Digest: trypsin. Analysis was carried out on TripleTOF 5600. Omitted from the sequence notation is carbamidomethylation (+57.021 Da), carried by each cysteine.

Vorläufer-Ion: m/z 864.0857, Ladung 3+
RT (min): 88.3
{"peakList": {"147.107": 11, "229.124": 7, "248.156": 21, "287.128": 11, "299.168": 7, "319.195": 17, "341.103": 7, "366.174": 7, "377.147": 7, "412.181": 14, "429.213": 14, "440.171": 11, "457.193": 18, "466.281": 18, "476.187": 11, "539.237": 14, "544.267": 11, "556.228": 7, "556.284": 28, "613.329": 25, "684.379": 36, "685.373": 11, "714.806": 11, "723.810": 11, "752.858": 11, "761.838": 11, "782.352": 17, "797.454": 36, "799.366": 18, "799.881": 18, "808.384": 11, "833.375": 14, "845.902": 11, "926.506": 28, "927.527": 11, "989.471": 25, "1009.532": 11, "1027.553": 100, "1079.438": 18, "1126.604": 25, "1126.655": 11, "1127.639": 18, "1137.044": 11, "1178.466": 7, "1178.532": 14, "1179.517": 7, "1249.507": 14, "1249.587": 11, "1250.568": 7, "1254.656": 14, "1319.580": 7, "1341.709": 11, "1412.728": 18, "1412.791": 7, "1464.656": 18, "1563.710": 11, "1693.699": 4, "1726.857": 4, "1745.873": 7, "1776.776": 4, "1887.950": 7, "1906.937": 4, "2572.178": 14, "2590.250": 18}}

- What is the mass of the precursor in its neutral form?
  Neutral mass = 3 × (m/z − 1.00728) = 2589.235 Da.

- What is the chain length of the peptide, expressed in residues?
  Residues: 24.

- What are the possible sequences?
  GDANVVECSFVASQVTELAFFATK
Est. probability: 99%
Other contenders: none close

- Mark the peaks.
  {"y2": 248.156, "y3": 319.195, "y5": 613.329, "y6": 684.379, "y7": 797.454, "y8": 926.506, "y9": 1027.553, "y10": 1126.604, "y11": 1254.656, "y12": 1341.709, "y13": 1412.728, "b6": 556.284, "b10": 1079.438, "b11": 1178.532, "b14": 1464.656, "b15": 1563.710, "y9-H2O": 1009.532, "y17-H2O": 1887.950, "b4-NH3": 341.103, "b5-NH3": 440.171, "b6-NH3": 539.237, "b13-NH3": 1319.580, "b17-NH3": 1776.776, "precursor": 2590.250}